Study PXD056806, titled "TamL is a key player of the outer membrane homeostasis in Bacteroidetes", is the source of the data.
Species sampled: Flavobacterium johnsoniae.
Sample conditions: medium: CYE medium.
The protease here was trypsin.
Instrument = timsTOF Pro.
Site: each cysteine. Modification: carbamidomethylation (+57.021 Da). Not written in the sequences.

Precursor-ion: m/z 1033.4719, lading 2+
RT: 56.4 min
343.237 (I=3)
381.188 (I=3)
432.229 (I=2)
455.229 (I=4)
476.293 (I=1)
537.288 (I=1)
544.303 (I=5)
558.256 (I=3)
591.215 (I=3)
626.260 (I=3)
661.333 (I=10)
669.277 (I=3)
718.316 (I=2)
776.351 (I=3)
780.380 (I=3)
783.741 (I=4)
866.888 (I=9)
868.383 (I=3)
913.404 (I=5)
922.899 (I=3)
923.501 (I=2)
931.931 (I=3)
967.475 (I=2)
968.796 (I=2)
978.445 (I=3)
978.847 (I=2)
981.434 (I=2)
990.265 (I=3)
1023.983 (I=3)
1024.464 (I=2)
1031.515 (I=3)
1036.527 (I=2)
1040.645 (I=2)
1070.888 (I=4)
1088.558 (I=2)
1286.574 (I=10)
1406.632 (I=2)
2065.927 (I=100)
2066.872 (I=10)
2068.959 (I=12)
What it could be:
#1 LGLGYEM(ox)PCGPVDGM(ox)NPVK [low, 60%]
Precursor neutral mass: 2064.929 Da
Peak annotations: 2065.927 is prec | 1286.574 is y12 | 661.333 is y6 | 776.351 is y7 | 343.237 is y3 | 1024.464 is prec-18^2+